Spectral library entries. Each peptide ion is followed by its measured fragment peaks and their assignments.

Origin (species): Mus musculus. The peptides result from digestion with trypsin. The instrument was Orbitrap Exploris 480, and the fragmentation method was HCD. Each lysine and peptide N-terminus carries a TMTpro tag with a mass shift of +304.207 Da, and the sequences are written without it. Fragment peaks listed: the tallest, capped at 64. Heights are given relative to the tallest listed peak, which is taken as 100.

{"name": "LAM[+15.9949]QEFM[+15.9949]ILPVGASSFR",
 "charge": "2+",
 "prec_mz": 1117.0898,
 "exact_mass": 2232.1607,
 "mz_values": [120.081,175.119,230.170,233.180,305.161,305.214,322.187,325.187,348.257,390.304,409.219,418.299,461.341,479.225,489.336,496.252,504.221,567.290,572.374,607.284,624.311,636.372,700.433,764.432,801.480,802.422,803.406,818.417,820.433,829.476,874.443,893.473,933.517,948.549,976.545,1001.543,1010.568,1012.548,1040.542,1044.585,1046.601,1053.091,1053.593,1059.581,1078.081,1085.090,1123.579,1129.638,1172.665,1236.663,1276.707,1285.750,1349.749,1405.749,1533.809,1616.844,1687.881,1688.886,1944.037,1945.039,1948.049,1949.051,1950.054,2013.047],
 "intensity_values": [10,27,28,7,8,38,8,7,6,48,10,100,6,7,56,9,8,7,19,8,24,11,19,7,7,7,20,10,100,25,34,12,34,14,18,7,10,10,8,11,18,49,71,19,9,18,13,17,10,7,27,9,6,12,12,17,22,25,12,26,18,32,42,6],
 "label": ["imm(F)","y1","","","y2-NH3","tag ion","y2","internal PVGA","","a1","y3","b1","a2","y4-NH3","b2","y4","","y5","b3-CH4SO","y6-NH3","y6","b3","b4-CH4SO","b4","","y8-H2O","y8-NH3","","y8","b5-CH4SO","","b5","y9","","b6-CH4SO","","","a6","b6","","y10","","","","","prec-CH4SO 2+","b7-CH4SO","y11-CH4SO","","b8-CH4SO","y12-CH4SO","","b9-CH4SO","y13-CH4SO","y14-CH4SO","","","","","","","","",""]}
Assignment confidence: almost certain, 99%

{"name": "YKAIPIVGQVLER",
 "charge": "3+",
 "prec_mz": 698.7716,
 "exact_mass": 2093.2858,
 "mz_values": [110.072,112.087,120.081,158.093,175.119,183.150,186.088,211.145,230.171,285.156,305.214,309.156,310.213,388.288,440.283,450.794,451.320,468.278,472.315,485.811,486.313,495.293,516.316,528.858,542.355,542.855,594.362,647.924,701.395,725.969,745.464,789.504,800.465,814.016,814.488,815.496,816.500,817.501,900.585,901.590,913.550,927.576,928.582,929.586,930.586,967.088,969.089,969.591,970.093,971.620,993.576,1010.601,1084.705,1123.685,1194.723,1710.020,1768.034,1770.031,1772.024,1774.021,1780.043,1782.052,1784.059,1786.059],
 "intensity_values": [10,3,3,3,29,7,3,7,18,7,11,4,4,4,5,15,4,11,13,5,42,6,4,13,4,38,6,11,16,3,3,3,15,5,3,5,7,7,5,6,8,4,4,8,8,5,11,17,24,4,5,100,4,8,14,4,4,3,4,4,9,11,22,18],
 "label": ["","imm(R-NH3)","","y1-NH3","y1","internal IP-CO","internal GQ","internal IP","","internal VGQ","tag ion","","internal PIV","","a1","b2 2+","","b1","","","b3 2+","internal PIVGQ","y4","","","b4 2+","internal PIVGQV","b6 2+","y6","b8 2+","","","y7","y12 2+","","","","","b2","","y8","","","","","","","","","b3","y9-NH3","y9","b4","y10","y11","","","","","","","","",""]}
Assignment confidence: almost certain, 99%

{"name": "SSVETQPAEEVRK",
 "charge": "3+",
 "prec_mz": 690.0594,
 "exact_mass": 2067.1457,
 "mz_values": [101.072,102.056,110.072,136.076,175.119,230.171,232.178,233.181,288.204,298.140,305.214,353.749,388.288,392.247,418.270,427.183,451.321,479.280,550.352,566.838,578.349,587.193,590.396,619.183,668.361,681.391,700.365,706.493,707.392,708.405,790.430,808.440,809.424,818.432,818.505,835.536,838.964,882.480,918.490,936.500,945.508,953.519,954.017,954.516,960.491,971.531,1115.642,1132.669,1201.642,1224.608,1243.701,1260.727,1361.775,1475.719,1490.819,1729.860,1743.894,1745.886,1747.885,1751.905,1753.910,1755.913,1757.922,1759.922],
 "intensity_values": [8,8,28,12,26,31,8,14,8,11,32,20,15,17,10,9,31,21,7,14,26,7,12,14,35,14,10,13,41,16,9,21,9,32,9,8,12,8,13,34,10,17,65,86,16,8,13,100,8,11,8,12,22,8,20,11,9,34,35,12,31,22,23,14],
 "label": ["imm(Q)","imm(E)","","","","","","","","internal PAE","tag ion","y3 2+","","b1","y4 2+","internal PAEE","y1","b2","a3","y7 2+","b3","","y2-NH3","","","y9 2+","","y3","b4","","b5-H2O","b5","b12 2+","","y4-NH3","y4","y12 2+","","b6-H2O","b6","","","","","","","y7-NH3","y7","","","y8-NH3","y8","y9","","y10","","","","","","","","",""]}
Assignment confidence: almost certain, 99%

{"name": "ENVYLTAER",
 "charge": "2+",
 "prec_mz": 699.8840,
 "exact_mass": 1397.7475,
 "mz_values": [102.056,112.088,116.071,136.076,158.093,173.093,175.119,201.088,214.119,230.171,233.181,269.125,286.152,287.136,304.162,305.215,358.173,360.193,375.200,377.183,406.262,434.258,459.221,476.247,515.332,548.302,589.332,619.376,644.375,645.378,647.371,752.397,754.385,782.441,810.435,851.466,882.423,883.427,923.519,948.481,962.503,965.508,996.512,1006.557,1151.570,1166.583,1169.592,1198.608,1199.613,1219.605,1220.597,1223.606,1224.606,1225.613,1226.614,1236.621,1237.621,1238.622,1241.632,1242.635,1243.638,1267.617,1269.625,1270.628],
 "intensity_values": [4,8,9,28,13,5,87,5,4,10,5,7,7,8,6,6,6,5,10,8,6,13,7,8,6,24,9,11,5,5,46,12,4,6,32,9,8,10,8,7,4,28,5,4,4,5,12,5,5,7,17,10,14,15,19,25,73,75,70,81,100,4,4,6],
 "label": ["imm(E)","imm(R-NH3)","","imm(Y)","y1-NH3","","y1","","","","","","y2-H2O","y2-NH3","y2","tag ion","y3-NH3","","y3","internal NVY","a1","b1","y4-NH3","y4","","b2","y5","a3","","","b3","y6","","a4","b4","y7","","","b5","y8-NH3","","y8","","b6-H2O","","","","","","","","","","","","","","","","","","","",""]}
Assignment confidence: almost certain, 99%

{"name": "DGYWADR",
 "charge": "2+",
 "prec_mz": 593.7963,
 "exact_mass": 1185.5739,
 "mz_values": [100.088,110.072,112.087,115.087,116.071,120.081,136.076,155.082,158.093,159.092,169.098,175.119,230.171,232.177,233.181,244.075,262.151,273.120,288.203,305.214,344.157,348.257,360.757,361.184,361.258,371.204,373.150,376.252,388.288,406.263,407.171,420.242,433.274,434.257,451.321,463.284,477.264,481.296,513.210,530.238,532.343,535.269,547.265,552.826,559.371,560.373,612.333,640.328,767.349,798.415,943.508,944.506,1008.424,1024.448,1024.560,1025.449,1025.560,1026.448,1028.577,1029.458,1030.460,1030.526,1030.582,1031.465],
 "intensity_values": [4,44,21,7,11,5,13,4,21,34,6,100,23,5,10,10,5,9,5,22,7,7,5,6,8,14,6,17,6,5,6,10,9,14,21,5,6,4,4,6,6,5,4,5,5,7,10,20,80,4,7,7,7,5,4,22,6,28,4,9,10,5,5,11],
 "label": ["","","imm(R-NH3)","","","","imm(Y)","","y1-NH3","imm(W)","","y1","","","","","","y2-NH3","","tag ion","y3-NH3","","","y3","","","internal WAD","","","","internal GYW","b1","","","","","b2","","","y4-NH3","","","y4","","","","a3","b3","y6","","","","","","","","","","","","","","",""]}
Assignment confidence: almost certain, 98%